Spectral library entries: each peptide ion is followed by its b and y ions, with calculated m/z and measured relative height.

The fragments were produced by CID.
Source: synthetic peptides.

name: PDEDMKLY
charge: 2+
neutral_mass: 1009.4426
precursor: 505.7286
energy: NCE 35
peakList:
  182.081: 0.60  # y(1)
  213.087: 0.47  # b(2)
  277.654: 0.03  # y(4)^2
  295.165: 0.56  # y(2)
  335.167: 0.01  # y(5)^2
  342.130: 0.34  # b(3)
  358.650: 0.15  # b(6)^2
  415.192: 1.00  # b(7)^2
  423.260: 0.25  # y(3)
  457.157: 0.88  # b(4)
  554.301: 0.72  # y(4)
  588.197: 0.43  # b(5)
  669.328: 0.31  # y(5)
  716.292: 0.97  # b(6)
  798.370: 0.72  # y(6)
  829.376: 0.74  # b(7)
  913.397: 0.46  # y(7)

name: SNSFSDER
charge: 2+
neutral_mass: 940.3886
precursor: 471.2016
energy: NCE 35
peakList:
  175.119: 0.17  # y(1)
  202.082: 0.54  # b(2)
  289.114: 0.17  # b(3)
  304.162: 0.38  # y(2)
  327.148: 0.04  # y(5)^2
  370.664: 0.17  # y(6)^2
  419.188: 0.33  # y(3)
  427.686: 0.12  # y(7)^2
  436.183: 0.17  # b(4)
  506.221: 0.75  # y(4)
  638.242: 0.17  # b(6)
  653.289: 0.46  # y(5)
  740.321: 1.00  # y(6)
  767.284: 0.08  # b(7)

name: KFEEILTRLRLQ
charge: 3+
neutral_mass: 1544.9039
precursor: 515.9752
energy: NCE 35
peakList:
  506.835: 0.04  # y(8)^2
  571.356: 0.04  # y(9)^2
  635.878: 0.20  # y(10)^2
  709.412: 1.00  # y(11)^2

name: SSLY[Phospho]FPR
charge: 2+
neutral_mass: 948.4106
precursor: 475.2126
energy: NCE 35
peakList:
  175.119: 0.06  # y(1)
  272.172: 0.07  # y(2)
  288.155: 0.03  # b(3)
  388.181: 1.00  # y(5)^2
  419.240: 0.18  # y(3)
  431.697: 0.12  # y(6)^2
  531.185: 0.10  # b(4)
  662.270: 0.60  # y(4)
  678.253: 0.03  # b(5)
  775.354: 0.32  # y(5)

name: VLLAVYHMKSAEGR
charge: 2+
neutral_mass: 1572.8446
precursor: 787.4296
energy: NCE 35
peakList:
  232.140: 0.05  # y(2)
  326.244: 0.06  # b(3)
  361.183: 0.02  # y(3)
  397.281: 0.15  # b(4)
  398.739: 0.05  # b(7)^2
  432.220: 0.05  # y(4)
  458.227: 0.05  # y(8)^2
  496.349: 0.05  # b(5)
  519.252: 0.21  # y(5)
  528.307: 0.02  # b(9)^2
  539.759: 0.10  # y(9)^2
  571.823: 0.01  # b(10)^2
  589.293: 0.11  # y(10)^2
  607.342: 0.07  # b(11)^2
  624.811: 0.22  # y(11)^2
  647.347: 0.24  # y(6)
  659.413: 0.10  # b(6)
  681.353: 0.42  # y(12)^2
  700.374: 0.03  # b(13)^2
  737.895: 0.11  # y(13)^2
  778.388: 1.00  # y(7)
  796.472: 0.09  # b(7)
  915.447: 0.56  # y(8)
  927.512: 0.15  # b(8)
  1055.607: 0.10  # b(9)
  1078.510: 0.67  # y(9)
  1142.639: 0.02  # b(10)
  1177.578: 0.20  # y(10)
  1213.676: 0.02  # b(11)
  1248.615: 0.11  # y(11)
  1342.719: 0.10  # b(12)
  1361.699: 0.04  # y(12)
  1399.740: 0.03  # b(13)

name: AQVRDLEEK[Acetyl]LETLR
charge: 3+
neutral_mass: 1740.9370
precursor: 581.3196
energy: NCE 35
peakList:
  175.119: 0.03  # y(1)
  200.103: 0.03  # b(2)
  288.203: 0.07  # y(2)
  299.171: 0.01  # b(3)
  316.192: 0.04  # y(5)^2
  342.195: 0.01  # b(6)^2
  389.251: 0.35  # y(3)
  401.245: 0.09  # y(6)^2
  406.717: 0.07  # b(7)^2
  455.272: 0.02  # b(4)
  465.766: 0.13  # y(7)^2
  471.238: 0.09  # b(8)^2
  518.293: 0.81  # y(4)
  530.288: 0.02  # y(8)^2
  556.291: 1.00  # b(9)^2
  570.299: 0.01  # b(5)
  612.833: 0.75  # b(10)^2
  631.377: 0.52  # y(5)
  644.343: 0.01  # y(10)^2
  677.354: 0.37  # b(11)^2
  683.383: 0.07  # b(6)
  722.394: 0.05  # y(11)^2
  727.878: 0.17  # b(12)^2
  771.928: 0.27  # y(12)^2
  784.420: 0.08  # b(13)^2
  801.483: 0.10  # y(6)
  812.426: 0.15  # b(7)
  930.525: 0.05  # y(7)
  941.469: 0.07  # b(8)
  1059.568: 0.01  # y(8)
  1111.574: 0.05  # b(9)

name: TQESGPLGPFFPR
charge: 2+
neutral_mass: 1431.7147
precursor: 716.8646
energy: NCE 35
peakList:
  230.114: 0.26  # b(2)
  272.172: 0.70  # y(2)
  359.156: 0.29  # b(3)
  360.695: 0.03  # y(6)^2
  419.240: 0.47  # y(3)
  446.188: 0.15  # b(4)
  465.763: 0.05  # y(8)^2
  494.274: 0.03  # y(9)^2
  503.210: 0.28  # b(5)
  537.790: 0.02  # y(10)^2
  566.309: 0.06  # y(4)
  600.262: 0.02  # b(6)
  602.311: 0.26  # y(11)^2
  663.361: 1.00  # y(5)
  666.341: 0.04  # y(12)^2
  720.383: 0.04  # y(6)
  770.368: 0.32  # b(8)
  833.467: 0.06  # y(7)
  867.421: 0.02  # b(9)
  930.520: 0.92  # y(8)
  987.541: 0.63  # y(9)
  1014.489: 0.31  # b(10)
  1074.573: 0.80  # y(10)
  1161.557: 0.80  # b(11)
  1203.616: 0.89  # y(11)
  1258.610: 0.05  # b(12)

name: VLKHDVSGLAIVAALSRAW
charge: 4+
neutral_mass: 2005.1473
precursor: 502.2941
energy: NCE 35
peakList:
  205.097: 0.07  # y(1)
  276.134: 0.04  # y(2)
  316.679: 0.07  # y(5)^2
  352.198: 0.05  # y(6)^2
  378.561: 0.03  # b(11)^3
  387.716: 0.06  # y(7)^2
  411.584: 0.13  # b(12)^3
  432.235: 0.14  # y(3)
  435.263: 0.53  # b(13)^3
  437.251: 0.02  # y(8)^2
  458.942: 0.73  # b(14)^3
  493.793: 0.03  # y(9)^2
  510.795: 0.04  # b(10)^2
  519.267: 0.43  # y(4)
  525.647: 0.41  # b(16)^3
  567.338: 0.13  # b(11)^2
  577.681: 0.44  # b(17)^3
  601.360: 0.68  # b(18)^3
  614.364: 0.03  # y(12)^2
  616.872: 0.23  # b(12)^2
  632.352: 0.24  # y(5)
  652.390: 0.28  # b(13)^2
  687.909: 1.00  # b(14)^2
  703.389: 0.09  # y(6)
  744.451: 0.04  # b(15)^2
  774.426: 0.04  # y(7)
  866.017: 0.07  # b(17)^2

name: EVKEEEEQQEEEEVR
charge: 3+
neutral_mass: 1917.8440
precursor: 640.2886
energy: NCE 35
peakList:
  229.118: 0.02  # b(2)
  274.187: 0.22  # y(2)
  331.161: 0.04  # y(5)^2
  357.213: 0.03  # b(3)
  395.682: 0.09  # y(6)^2
  403.230: 0.27  # y(3)
  437.195: 0.09  # b(7)^2
  459.712: 0.27  # y(7)^2
  486.256: 0.03  # b(4)
  501.225: 0.18  # b(8)^2
  523.741: 0.35  # y(8)^2
  532.273: 0.60  # y(4)
  565.254: 0.38  # b(9)^2
  588.262: 0.25  # y(9)^2
  615.298: 0.18  # b(5)
  629.775: 0.46  # b(10)^2
  652.784: 0.04  # y(10)^2
  661.315: 0.96  # y(5)
  694.297: 0.25  # b(11)^2
  717.305: 0.02  # y(11)^2
  744.341: 0.11  # b(6)
  758.818: 0.14  # b(12)^2
  781.826: 0.11  # y(12)^2
  790.358: 1.00  # y(6)
  823.339: 0.19  # b(13)^2
  845.874: 0.38  # y(13)^2
  872.873: 0.22  # b(14)^2
  873.384: 0.31  # b(7)
  895.408: 0.02  # y(14)^2
  918.416: 0.43  # y(7)
  1001.442: 0.15  # b(8)
  1046.475: 0.04  # y(8)
  1129.501: 0.04  # b(9)
  1258.543: 0.02  # b(10)